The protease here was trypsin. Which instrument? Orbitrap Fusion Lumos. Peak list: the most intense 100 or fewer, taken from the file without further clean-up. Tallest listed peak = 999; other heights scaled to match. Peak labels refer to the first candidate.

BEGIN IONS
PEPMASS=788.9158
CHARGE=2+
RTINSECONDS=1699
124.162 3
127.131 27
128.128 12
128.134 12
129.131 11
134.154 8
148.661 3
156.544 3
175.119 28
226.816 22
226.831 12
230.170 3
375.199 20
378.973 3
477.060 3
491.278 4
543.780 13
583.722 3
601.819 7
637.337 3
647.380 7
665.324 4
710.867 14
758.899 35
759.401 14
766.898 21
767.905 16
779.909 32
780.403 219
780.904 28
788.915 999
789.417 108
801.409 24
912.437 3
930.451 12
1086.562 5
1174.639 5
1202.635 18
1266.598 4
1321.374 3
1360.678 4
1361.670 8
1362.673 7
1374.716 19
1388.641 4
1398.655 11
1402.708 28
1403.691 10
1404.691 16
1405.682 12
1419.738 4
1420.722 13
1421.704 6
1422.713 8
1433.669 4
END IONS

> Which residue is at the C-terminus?
Arginine, symbol R.

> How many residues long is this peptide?
Its length is 11 residues.

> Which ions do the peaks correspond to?
127.13 -> reporter ion, 128.13 -> reporter ion, 128.13 -> reporter ion, 129.13 -> reporter ion, 134.15 -> reporter ion, 175.12 -> y1, 375.20 -> y3, 491.28 -> b2, 543.78 -> y9^2+, 601.82 -> b8^2+, 637.34 -> b9^2+, 647.38 -> b3, 779.91 -> precursor-18^2+, 780.40 -> precursor-17^2+, 780.90 -> precursor-17^2+ isotope, 788.92 -> precursor^2+, 789.42 -> precursor^2+ isotope, 801.41 -> y7, 912.44 -> y8-18, 930.45 -> y8, 1086.56 -> y9, 1174.64 -> a8, 1202.64 -> b8, 1374.72 -> a10, 1402.71 -> b10

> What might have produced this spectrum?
{"[+304.2071]-GEREPVTEAER": "99%"}

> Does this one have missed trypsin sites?
1 missed: after R3.